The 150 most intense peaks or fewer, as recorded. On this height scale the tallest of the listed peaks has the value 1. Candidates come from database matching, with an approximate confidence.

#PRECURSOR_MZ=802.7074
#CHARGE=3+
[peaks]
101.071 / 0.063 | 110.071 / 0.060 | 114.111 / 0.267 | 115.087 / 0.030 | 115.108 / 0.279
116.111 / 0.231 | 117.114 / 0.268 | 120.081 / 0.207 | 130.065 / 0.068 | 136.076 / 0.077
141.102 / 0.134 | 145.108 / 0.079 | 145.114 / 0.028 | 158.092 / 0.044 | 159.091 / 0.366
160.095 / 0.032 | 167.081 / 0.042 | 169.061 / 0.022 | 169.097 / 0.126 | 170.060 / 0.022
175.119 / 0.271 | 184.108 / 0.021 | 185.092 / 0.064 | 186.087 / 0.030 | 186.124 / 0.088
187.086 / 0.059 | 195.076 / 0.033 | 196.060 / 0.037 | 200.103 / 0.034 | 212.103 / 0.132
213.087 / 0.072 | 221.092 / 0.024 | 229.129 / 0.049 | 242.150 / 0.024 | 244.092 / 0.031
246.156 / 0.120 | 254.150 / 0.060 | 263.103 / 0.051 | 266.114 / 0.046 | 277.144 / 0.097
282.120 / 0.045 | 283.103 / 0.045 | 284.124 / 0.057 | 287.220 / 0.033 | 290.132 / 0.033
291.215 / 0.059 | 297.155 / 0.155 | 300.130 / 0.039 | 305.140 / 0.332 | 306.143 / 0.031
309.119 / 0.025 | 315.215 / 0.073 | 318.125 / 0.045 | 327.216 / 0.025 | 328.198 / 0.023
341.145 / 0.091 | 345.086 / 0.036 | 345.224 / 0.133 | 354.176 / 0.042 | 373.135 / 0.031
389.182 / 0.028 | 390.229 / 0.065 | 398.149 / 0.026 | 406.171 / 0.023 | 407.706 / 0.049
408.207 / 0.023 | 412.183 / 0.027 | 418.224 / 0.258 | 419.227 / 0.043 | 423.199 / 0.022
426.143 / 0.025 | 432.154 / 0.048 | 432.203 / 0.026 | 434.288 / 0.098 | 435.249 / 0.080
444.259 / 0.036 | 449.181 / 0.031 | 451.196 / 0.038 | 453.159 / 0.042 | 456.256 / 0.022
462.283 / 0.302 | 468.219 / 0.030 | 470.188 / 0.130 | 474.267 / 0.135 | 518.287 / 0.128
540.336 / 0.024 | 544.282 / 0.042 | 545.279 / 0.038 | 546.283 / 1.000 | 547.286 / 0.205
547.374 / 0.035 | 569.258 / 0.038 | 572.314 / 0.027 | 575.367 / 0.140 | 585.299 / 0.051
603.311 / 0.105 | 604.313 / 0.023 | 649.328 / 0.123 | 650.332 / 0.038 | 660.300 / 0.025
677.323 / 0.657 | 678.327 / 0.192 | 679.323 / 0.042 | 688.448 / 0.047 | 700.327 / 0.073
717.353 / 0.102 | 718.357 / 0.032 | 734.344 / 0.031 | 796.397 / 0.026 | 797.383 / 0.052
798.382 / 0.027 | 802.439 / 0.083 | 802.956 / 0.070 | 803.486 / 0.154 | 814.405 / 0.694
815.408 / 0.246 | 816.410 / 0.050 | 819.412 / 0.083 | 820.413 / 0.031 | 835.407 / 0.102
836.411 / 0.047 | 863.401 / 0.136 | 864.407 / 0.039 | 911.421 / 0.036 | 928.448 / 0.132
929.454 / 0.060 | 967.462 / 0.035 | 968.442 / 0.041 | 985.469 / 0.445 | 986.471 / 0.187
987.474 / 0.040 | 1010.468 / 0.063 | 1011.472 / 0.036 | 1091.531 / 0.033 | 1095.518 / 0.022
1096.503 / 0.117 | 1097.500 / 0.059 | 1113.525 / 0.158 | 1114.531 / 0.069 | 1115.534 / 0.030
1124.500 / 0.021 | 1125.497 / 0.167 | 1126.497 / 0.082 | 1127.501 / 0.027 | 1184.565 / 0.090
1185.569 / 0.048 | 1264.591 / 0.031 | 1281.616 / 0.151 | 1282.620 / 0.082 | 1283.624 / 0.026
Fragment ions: 101.071 = imm Q; 114.111 = reporter ion; 115.108 = reporter ion; 116.111 = reporter ion; 117.114 = reporter ion; 120.081 = imm F; 141.102 = int. PA-CO; 145.108 = whole tag; 158.092 = y1-NH3; 159.091 = imm W; 160.095 = imm W 13C; 169.097 = int. PA; 175.119 = y1; 184.108 = int. NP-CO; 185.092 = int. DP-CO; 186.087 = int. QG; 200.103 = int. AQ; 212.103 = int. NP; 213.087 = int. DP; 229.129 = y2-NH3; 242.150 = int. IQ; 244.092 = int. NE; 246.156 = y2; 263.103 = int. FD; 277.144 = a1; 284.124 = int. DPA; 290.132 = int. MW-CO; 297.155 = int. PAQ; 300.130 = int. QGN; 305.140 = b1; 306.143 = b1 13C; 318.125 = int. MW; 327.216 = y3-H2O; 328.198 = y3-NH3; 341.145 = int. PNE; 345.224 = y3; 354.176 = int. PAQG; 373.135 = int. NEE; 390.229 = a2; 407.706 = y7 2+; 408.207 = y7 2+ 13C; 412.183 = int. DPAQ; 418.224 = b2; 419.227 = b2 13C; 449.181 = int. WFD; 456.256 = y4-H2O; 468.219 = int. PAQGN; 470.188 = int. PNEE; 474.267 = y4; 518.287 = a3; 546.283 = b3; 547.286 = b3 13C; 569.258 = int. PNEEV; 585.299 = y5-H2O; 603.311 = y5; 604.313 = y5 13C; 649.328 = a4; 650.332 = a4 13C; 660.300 = b4-NH3; 677.323 = b4; 678.327 = b4 13C; 700.327 = y6-NH3; 717.353 = y6; 718.357 = y6 13C; 796.397 = y7-H2O; 797.383 = y7-NH3; 798.382 = y7-NH3 13C; 814.405 = y7; 815.408 = y7 13C; 816.410 = y7 13C2; 835.407 = a5; 836.411 = a5 13C; 863.401 = b5; 864.407 = b5 13C; 911.421 = y8-NH3; 928.448 = y8; 929.454 = y8 13C; 967.462 = y9-H2O; 968.442 = y9-NH3; 985.469 = y9; 986.471 = y9 13C; 987.474 = y9 13C2; 1010.468 = b6; 1011.472 = b6 13C; 1095.518 = y10-H2O; 1096.503 = y10-NH3; 1097.500 = a7; 1113.525 = y10; 1114.531 = y10 13C; 1115.534 = y10 13C2; 1125.497 = b7; 1126.497 = b7 13C; 1127.501 = b7 13C2; 1184.565 = y11; 1185.569 = y11 13C; 1264.591 = y12-NH3; 1281.616 = y12; 1282.620 = y12 13C; 1283.624 = y12 13C2
Top hit: [+144.1021]-C[+57.0215]IQMWFDPAQGNPNEEVAR
Reliability: 99%
Modified residues: an iTRAQ 4-plex tag on the N-terminus and carbamidomethylation on C1
Formula: C101[13C]3H156N29[15N]O32S2
Intensity explained: 81%
Bonds covered: 18 of 18
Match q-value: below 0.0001
Measured neutral mass: 2405.100 Da
Order not shown by the fragments: none

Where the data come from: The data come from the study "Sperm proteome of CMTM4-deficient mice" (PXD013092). Sampled organism(s): Mus musculus. Enzyme used for proteolysis: trypsin. Mass spectrometer used: Q Exactive.